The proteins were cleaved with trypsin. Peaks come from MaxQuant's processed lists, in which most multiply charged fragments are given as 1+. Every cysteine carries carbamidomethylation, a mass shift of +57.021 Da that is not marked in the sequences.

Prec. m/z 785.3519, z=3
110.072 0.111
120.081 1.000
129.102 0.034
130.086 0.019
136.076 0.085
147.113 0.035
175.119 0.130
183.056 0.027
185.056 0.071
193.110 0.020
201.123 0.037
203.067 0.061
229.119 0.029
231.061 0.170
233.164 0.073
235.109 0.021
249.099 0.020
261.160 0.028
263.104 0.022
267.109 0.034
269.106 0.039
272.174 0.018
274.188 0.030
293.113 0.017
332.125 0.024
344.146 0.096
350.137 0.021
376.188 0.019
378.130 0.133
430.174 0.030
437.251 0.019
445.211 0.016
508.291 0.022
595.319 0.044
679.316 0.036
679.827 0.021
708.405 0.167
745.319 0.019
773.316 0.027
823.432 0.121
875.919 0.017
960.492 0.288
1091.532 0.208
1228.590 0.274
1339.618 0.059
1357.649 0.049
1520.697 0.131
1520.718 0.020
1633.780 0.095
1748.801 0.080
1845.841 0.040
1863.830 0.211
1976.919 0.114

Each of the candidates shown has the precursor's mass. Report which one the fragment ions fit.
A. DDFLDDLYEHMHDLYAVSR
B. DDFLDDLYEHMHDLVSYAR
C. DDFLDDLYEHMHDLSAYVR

Answer: C

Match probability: 99%
What each peak is: y1 +R 175.119, y2 +V 274.188, y3 +Y 437.251, y4 +A 508.291, y5 +S 595.319, y6 +L 708.405, y7 +D 823.432, y8 +H 960.492, y9 +M 1091.532, y10 +H 1228.590, y11++ +E 679.316, y12 +Y 1520.697, y13 +L 1633.780, y14 +D 1748.801, y15 +D 1863.830, y16 +L 1976.919, b2 +DD 231.061, b3 +F 378.130, y11-H2O 1339.618, a2 203.067, a3 350.137, internal LS 201.123, internal LD 229.119, internal FL-CO 233.164, internal AY 235.109, internal EH-H2O 249.099, internal FL 261.160, internal DF 263.104, internal EH 267.109, internal HM 269.106, internal YE 293.113, internal LDD 344.146, internal DFL 376.188, internal YEH 430.174, immonium H 110.072, immonium F 120.081, immonium Y 136.076